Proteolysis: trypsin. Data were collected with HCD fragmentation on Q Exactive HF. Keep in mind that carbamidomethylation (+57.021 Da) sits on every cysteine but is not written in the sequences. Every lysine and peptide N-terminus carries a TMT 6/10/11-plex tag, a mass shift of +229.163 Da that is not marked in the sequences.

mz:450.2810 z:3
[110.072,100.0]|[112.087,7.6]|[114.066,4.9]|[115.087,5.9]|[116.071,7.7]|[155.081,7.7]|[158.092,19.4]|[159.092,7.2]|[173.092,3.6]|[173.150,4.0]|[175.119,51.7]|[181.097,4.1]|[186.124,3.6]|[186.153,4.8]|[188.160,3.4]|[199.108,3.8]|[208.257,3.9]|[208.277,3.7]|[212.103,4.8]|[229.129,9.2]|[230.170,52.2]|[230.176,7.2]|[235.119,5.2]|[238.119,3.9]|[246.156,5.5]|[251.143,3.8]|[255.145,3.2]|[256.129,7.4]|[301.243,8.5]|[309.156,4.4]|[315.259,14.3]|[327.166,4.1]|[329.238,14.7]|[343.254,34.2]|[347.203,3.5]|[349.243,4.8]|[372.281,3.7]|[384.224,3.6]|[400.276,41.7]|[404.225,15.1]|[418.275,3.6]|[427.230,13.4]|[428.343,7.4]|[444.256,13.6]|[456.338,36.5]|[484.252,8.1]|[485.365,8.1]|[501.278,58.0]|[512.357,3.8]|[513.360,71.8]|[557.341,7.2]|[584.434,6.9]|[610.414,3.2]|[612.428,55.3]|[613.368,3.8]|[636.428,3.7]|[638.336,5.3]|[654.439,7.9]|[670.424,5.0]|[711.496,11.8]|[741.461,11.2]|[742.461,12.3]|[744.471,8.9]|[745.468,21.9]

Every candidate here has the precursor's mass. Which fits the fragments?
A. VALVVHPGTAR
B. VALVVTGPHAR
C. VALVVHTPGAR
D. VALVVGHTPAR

Candidate A: VALVVHPGTAR.

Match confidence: 99%
Interpreted peaks: 110.07 Imm-H; 513.36 b3; 501.28 y5; 612.43 b4; 230.17 intact tag; 175.12 y1; 400.28 b2; 158.09 y1-NH3; 404.23 y4; 329.24 b1; 711.50 b5; 229.13 y2-NH3; 301.24 a1; 485.37 a3; 484.25 y5-NH3; 155.08 int. PG; 112.09 Imm-R-NH3; 256.13 int. PGT; 584.43 a4; 246.16 y2; 638.34 y6; 235.12 int. HP; 327.17 int. PGTA; 238.12 int. PGT-H2O; 251.14 y5++; 372.28 a2; 173.09 int. TA; 347.20 y3